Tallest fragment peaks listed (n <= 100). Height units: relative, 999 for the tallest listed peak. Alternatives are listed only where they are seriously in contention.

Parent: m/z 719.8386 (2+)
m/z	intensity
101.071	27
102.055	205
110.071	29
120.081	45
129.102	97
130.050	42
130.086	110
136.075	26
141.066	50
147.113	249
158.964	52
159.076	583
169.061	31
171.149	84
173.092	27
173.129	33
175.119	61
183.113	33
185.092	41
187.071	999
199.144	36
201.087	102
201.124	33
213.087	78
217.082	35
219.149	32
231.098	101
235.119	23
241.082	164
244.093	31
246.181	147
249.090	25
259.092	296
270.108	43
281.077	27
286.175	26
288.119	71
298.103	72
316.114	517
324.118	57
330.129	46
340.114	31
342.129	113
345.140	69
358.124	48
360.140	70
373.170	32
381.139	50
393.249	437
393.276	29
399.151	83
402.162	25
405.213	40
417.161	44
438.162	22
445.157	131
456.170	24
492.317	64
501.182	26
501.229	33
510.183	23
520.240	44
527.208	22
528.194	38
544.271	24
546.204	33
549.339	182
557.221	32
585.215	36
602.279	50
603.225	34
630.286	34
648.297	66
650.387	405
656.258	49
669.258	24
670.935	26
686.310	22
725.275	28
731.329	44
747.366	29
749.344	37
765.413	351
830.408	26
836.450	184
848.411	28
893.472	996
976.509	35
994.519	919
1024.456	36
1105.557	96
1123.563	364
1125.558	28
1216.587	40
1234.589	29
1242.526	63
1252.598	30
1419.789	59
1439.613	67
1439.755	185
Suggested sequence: DAEETGADTGVFVK (prob. 99%)
Modifications: none
Precursor mass error: +0.2 ppm
Explained intensity: 80%
Bond coverage: 12 of 13
Protein: Uncharacterized protein (NVIE_016740, A0A060HS03)
Protein's organism: Nitrososphaera viennensis
Precursor neutral mass: 1437.663 Da
Order taken from the database: D1-A2
Annotated peaks:
b(2)	187.07
y(9)	893.47
y(10)	994.52
a(2)	159.08
b(3)	316.11
y(3)	393.25
y(6)	650.39
y(11)	1123.56
y(7)	765.41
int(EE)	259.09
y(1)	147.11
imm. E	102.06
y(8)	836.45
y(5)	549.34
int(EE-H2O)	241.08
y(2)	246.18
b(4)	445.16
int(EET-H2O)	342.13
y(1)-NH3	130.09
int(AE)	201.09
int(ET)	231.10
y(1)-H2O	129.10
y(11)-H2O	1105.56
int(ET-H2O)	213.09
b(3)-H2O	298.10
a(3)	288.12
int(EET)	360.14
int(TGAD)	345.14
y(4)	492.32
b(7)-H2O	656.26
int(AEE)	330.13
imm. F	120.08
a(4)	417.16
int(TGVF)	405.21
b(5)-H2O	528.19
b(6)-H2O	585.22
int(DT)	217.08
y(10)-H2O	976.51
b(6)	603.23
b(5)	546.20
int(DTGV)	373.17
b(2)-H2O	169.06
int(GAD)	244.09
y(12)	1252.60
y(12)-H2O	1234.59
int(AE-CO)	173.09

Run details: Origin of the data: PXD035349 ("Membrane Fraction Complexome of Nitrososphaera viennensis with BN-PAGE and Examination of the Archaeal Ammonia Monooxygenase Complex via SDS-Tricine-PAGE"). The sample was prepared from Nitrososphaera viennensis EN76. Sample conditions: strain: EN76; material: membrane fraction; medium: freshwater medium with ammonium chloride and pyruvate; setting: continuous bioreactor culture; extract: n-dodecyl-beta-D-maltoside solubilised membrane proteins, gel bands. For digestion, trypsin was used. The measurements were made on Q Exactive HF. Note that fragments of known charge are reported as if singly charged.